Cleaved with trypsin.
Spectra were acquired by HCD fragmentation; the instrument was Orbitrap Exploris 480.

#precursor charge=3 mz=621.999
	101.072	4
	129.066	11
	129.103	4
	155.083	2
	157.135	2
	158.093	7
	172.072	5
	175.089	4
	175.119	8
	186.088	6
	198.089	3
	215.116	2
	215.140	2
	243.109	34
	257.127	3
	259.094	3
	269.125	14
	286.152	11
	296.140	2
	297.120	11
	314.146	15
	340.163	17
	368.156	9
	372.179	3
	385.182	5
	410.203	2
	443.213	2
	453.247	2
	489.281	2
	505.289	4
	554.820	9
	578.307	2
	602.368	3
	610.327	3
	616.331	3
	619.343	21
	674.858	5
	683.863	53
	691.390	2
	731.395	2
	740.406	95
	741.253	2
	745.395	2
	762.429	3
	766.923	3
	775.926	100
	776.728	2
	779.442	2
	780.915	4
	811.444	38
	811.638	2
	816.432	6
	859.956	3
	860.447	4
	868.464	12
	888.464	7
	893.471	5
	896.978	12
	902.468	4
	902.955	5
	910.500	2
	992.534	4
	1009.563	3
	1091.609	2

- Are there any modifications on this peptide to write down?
  Negative.

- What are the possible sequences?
  AGNAALEEVVMALYTRR
Confidence in the match: almost certain, 99%

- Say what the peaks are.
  {"y1": 175.12, "y7": 910.50, "y8": 1009.56, "y8²⁺": 505.29, "y9²⁺": 554.82, "y10²⁺": 619.34, "y11²⁺": 683.86, "y12²⁺": 740.41, "y13²⁺": 775.93, "y14²⁺": 811.44, "y15²⁺": 868.46, "y16²⁺": 896.98, "b2": 129.07, "b3": 243.11, "b4": 314.15, "b5": 385.18, "y1-NH3": 158.09, "y4-NH3": 578.31, "y5-NH3": 691.39, "y6-NH3": 762.43, "y7-NH3": 893.47, "y8-NH3": 992.53, "y9-NH3": 1091.61, "y11-H2O²⁺": 674.86, "y12-H2O²⁺": 731.40, "y13-H2O²⁺": 766.92, "y15-NH3²⁺": 859.96, "y16-NH3²⁺": 888.46, "b4-H2O": 296.14, "b4-NH3": 297.12, "b5-NH3": 368.16, "a2": 101.07, "a3": 215.12, "a4": 286.15, "internal GN": 172.07, "internal NA": 186.09, "internal NAA": 257.13, "internal EE": 259.09, "internal LEE": 372.18, "internal ALEE": 443.21}

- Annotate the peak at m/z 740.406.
  The signal at m/z 740.406 corresponds to y12²⁺, namely the last 12 residues (LEEVVMALYTRR), charge 2+.

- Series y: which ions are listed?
  y1, y7, y8, y9, y10, y11, y12, y13, y14, y15 and y16.

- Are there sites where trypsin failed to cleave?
  Cleavage was missed after R16, for a total of 1.